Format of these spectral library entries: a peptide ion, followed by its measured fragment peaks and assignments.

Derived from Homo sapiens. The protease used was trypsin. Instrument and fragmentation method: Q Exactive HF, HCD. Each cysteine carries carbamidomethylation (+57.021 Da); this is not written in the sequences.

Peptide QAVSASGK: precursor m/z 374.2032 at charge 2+
101.071	13	a1
101.108	5	imm K
102.056	6	?
110.071	5	?
112.088	3	?
127.087	4	?
129.066	5	?
129.102	64	y1-H2O
130.086	39	y1-NH3
131.082	7	int(SA-CO)
141.103	4	?
143.118	9	int(AV-CO)
147.113	75	y1
154.098	37	?
155.082	45	?
159.077	12	int(SA)
159.113	6	?
169.098	8	?
171.113	7	int(AV)
172.108	21	a2
175.119	29	?
181.061	4	?
182.093	46	b2-H2O
183.076	15	b2-NH3
186.124	17	y2-H2O
187.108	15	y2-NH3
199.071	4	?
199.181	28	?
200.104	10	b2
204.135	53	y2
216.098	7	int(ASG)
227.067	4	?
227.176	6	?
244.166	4	?
254.150	15	?
260.197	11	?
273.120	4	?
273.155	6	y3-H2O
281.160	12	b3-H2O
282.143	7	b3-NH3
285.119	4	?
290.146	12	?
291.167	64	y3
299.171	3	b3
350.183	6	?
351.165	7	?
356.195	4	?
362.204	32	y4
365.198	64	p-H2O^2
368.194	7	b4-H2O
369.178	4	b4-NH3
389.213	6	?
421.218	8	?
431.224	7	y5-H2O
439.230	8	b5-H2O
449.236	100	y5
486.234	4	?
503.258	12	?
508.254	5	?
526.261	5	b6-H2O
548.304	33	y6
583.282	5	b7-H2O
619.343	9	y7
642.286	10	?
ID confidence: 0.99

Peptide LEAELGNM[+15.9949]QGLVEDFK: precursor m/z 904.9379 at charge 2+
102.055	9	imm E
114.091	5	?
120.081	19	imm F
129.103	13	y1-H2O
130.086	7	y1-NH3
133.061	5	?
136.076	6	?
147.102	8	?
147.113	24	y1
155.966	4	?
158.085	4	?
160.181	5	?
171.113	7	int(LG)
173.092	16	int(EA-CO)
183.076	7	int(EA-H2O)
183.113	5	?
185.861	5	?
187.144	13	?
197.128	6	?
201.087	28	int(EA)
201.123	5	?
207.111	5	?
215.139	40	a2
219.713	4	?
227.084	7	?
243.134	100	b2
282.181	5	?
294.181	42	y2
314.170	59	b3
330.129	14	int(EAE)
340.168	18	?
345.214	17	?
379.195	7	?
409.209	20	y3
415.219	8	a4
423.244	10	?
425.204	11	b4-H2O
443.212	21	b4
446.676	5	?
447.168	6	int(GNM[+15.9949]Q)
528.298	6	?
538.252	39	y4
543.226	7	?
556.296	5	b5
617.266	5	?
637.319	24	y5
683.840	7	y12^2
684.350	8	?
699.316	5	?
750.402	12	y6
807.422	28	y7
808.436	8	?
857.234	6	?
935.491	10	y8
944.428	5	?
1189.586	24	y11-CH4SO
1190.575	10	?
1196.551	6	y10
1197.553	9	y10+i
1253.575	37	y11
1302.660	12	y12-CH4SO
1366.647	17	y12
1393.637	7	?
1495.729	6	y13
ID confidence: 0.99